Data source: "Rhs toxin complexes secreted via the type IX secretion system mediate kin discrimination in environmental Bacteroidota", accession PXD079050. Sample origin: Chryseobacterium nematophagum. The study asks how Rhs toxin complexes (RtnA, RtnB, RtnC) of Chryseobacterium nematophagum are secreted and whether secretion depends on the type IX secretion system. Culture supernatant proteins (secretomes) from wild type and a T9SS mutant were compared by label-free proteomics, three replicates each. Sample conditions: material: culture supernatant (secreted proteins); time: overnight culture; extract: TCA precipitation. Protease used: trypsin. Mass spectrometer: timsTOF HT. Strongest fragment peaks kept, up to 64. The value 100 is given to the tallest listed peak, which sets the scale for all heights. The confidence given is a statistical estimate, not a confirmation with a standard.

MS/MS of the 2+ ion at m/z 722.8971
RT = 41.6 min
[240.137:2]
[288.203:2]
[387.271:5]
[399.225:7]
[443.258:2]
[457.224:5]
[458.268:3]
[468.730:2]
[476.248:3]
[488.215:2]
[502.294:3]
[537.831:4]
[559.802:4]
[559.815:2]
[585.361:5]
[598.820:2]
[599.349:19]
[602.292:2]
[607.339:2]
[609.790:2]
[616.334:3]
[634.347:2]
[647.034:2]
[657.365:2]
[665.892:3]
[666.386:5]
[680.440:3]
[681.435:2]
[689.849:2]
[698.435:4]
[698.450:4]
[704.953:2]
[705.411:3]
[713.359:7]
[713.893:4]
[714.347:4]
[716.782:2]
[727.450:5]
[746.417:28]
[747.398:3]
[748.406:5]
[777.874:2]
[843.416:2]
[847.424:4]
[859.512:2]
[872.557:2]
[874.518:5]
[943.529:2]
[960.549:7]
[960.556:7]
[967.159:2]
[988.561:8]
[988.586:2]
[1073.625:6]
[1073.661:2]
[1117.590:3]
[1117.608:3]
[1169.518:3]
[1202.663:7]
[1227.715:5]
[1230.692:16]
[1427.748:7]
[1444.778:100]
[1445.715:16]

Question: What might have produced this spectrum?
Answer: DVLQ[Deamidated]NFKPDVIR (99%)

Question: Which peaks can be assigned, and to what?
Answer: 288.203 [y2]; 387.271 [y3]; 457.224 [b4]; 502.294 [y4]; 599.349 [y5]; 607.339 [y10-NH3²⁺]; 713.893 [p-H2O²⁺]; 727.450 [y6]; 874.518 [y7]; 988.561 [y8]; 1117.608 [y9]; 1230.692 [y10]; 1444.778 [p]

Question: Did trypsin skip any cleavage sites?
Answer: Missed cleavages: none.

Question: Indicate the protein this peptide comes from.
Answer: Insulinase family protein (D1632_06190, A0A3M7L9I9), residues 196 to 207; number of other genes with the same peptide: 1.